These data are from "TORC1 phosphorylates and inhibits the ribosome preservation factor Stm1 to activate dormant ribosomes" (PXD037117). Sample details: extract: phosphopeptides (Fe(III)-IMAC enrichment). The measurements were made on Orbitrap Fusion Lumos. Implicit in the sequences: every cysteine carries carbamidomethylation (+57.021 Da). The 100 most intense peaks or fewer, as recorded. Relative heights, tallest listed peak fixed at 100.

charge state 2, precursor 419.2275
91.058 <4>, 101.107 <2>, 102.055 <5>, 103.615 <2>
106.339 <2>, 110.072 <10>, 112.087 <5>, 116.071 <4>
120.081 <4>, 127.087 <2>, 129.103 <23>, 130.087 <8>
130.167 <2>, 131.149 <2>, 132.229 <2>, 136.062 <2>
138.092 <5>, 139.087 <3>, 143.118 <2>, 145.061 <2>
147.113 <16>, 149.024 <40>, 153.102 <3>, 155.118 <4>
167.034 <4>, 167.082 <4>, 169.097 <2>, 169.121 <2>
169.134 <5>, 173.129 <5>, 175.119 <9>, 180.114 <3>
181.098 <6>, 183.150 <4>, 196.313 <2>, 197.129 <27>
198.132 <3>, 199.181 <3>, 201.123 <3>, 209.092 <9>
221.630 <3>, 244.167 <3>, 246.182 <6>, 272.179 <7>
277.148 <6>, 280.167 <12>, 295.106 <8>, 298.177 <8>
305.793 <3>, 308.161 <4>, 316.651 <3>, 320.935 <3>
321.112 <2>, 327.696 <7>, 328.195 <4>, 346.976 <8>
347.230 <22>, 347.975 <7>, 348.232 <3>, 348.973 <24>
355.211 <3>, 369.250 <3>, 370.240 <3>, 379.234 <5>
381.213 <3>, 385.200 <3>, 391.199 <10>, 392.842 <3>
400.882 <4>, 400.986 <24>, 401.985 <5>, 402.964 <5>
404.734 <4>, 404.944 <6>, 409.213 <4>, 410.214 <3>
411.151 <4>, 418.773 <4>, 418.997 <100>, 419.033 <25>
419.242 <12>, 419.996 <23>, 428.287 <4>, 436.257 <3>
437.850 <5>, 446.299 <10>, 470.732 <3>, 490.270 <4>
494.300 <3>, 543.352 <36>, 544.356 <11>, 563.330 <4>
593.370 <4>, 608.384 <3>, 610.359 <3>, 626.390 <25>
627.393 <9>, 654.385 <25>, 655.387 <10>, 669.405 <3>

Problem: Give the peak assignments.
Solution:
101.11  immonium K
129.10  y1-H2O
130.09  y1-NH3
147.11  y1
197.13  b2-H3PO4
198.13  b2-H3PO4 isotope
246.18  y2
272.18  y5++
280.17  PVT-H2O internal
295.11  b2
298.18  PVT internal
347.23  y3
348.23  y3 isotope
370.24  p-H3PO4++
428.29  y4-H2O
446.30  y4
494.30  b5-H3PO4
543.35  y5
544.36  y5 isotope
593.37  b6-H3PO4
626.39  y6-H3PO4
627.39  y6-H3PO4 isotope

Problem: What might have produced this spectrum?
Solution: IT[Phospho]PVTVK, very high, 99%